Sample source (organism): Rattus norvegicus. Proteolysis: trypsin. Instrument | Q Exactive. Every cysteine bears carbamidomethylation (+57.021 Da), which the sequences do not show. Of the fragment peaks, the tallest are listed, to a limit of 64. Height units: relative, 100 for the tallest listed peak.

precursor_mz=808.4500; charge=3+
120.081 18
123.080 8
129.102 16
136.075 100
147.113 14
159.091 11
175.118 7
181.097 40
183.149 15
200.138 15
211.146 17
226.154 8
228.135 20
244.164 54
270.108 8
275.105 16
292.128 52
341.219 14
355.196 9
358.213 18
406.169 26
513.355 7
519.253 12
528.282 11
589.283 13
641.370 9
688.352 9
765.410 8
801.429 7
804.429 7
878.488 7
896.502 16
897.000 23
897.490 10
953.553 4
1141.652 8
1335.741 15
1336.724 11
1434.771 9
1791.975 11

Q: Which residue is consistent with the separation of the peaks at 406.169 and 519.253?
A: Delta = 113.084; match: leucine or isoleucine (L/I) (residue mass 113.084).

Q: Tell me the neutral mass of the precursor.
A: 2422.328 Da, where the mass equals 3 times (m/z − 1.00728).

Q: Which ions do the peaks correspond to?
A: y1 +K (147.11), y2 +P (244.16), y5 +SEE (589.28), y6 +V (688.35), y7 +L (801.43), y10 +NLL (1141.65), y12 +GH (1335.74), y13 +V (1434.77), y16 +PLF (1791.98), y16^2 (896.50), b2 +YQ (292.13), b3 +N (406.17), b4 +L (519.25), y1-H2O (129.10), y2-H2O (226.15), y3-H2O (355.20), y8-NH3 (897.49), b2-NH3 (275.11), internal-LP-CO (183.15), internal-NL-CO (200.14), internal-LP (211.15), internal-NL (228.14), internal-NLL (341.22), internal-PLF (358.21), Imm-F (120.08), Imm-Y (136.08), y16^2 iso1 (897.00)

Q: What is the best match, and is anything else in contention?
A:
* YQNLLPLFVGHNLLLVSEEPK (99%)

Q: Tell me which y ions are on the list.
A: y1, y2, y5, y6, y7, y10, y12, y13 and y16.

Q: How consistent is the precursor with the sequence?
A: That is an error of +0.9 ppm, since the calculated m/z is 808.4493.

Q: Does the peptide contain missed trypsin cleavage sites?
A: None were missed.

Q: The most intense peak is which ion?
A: The ion observed at m/z 136.075 is Imm-Y. It represents the immonium ion of tyrosine.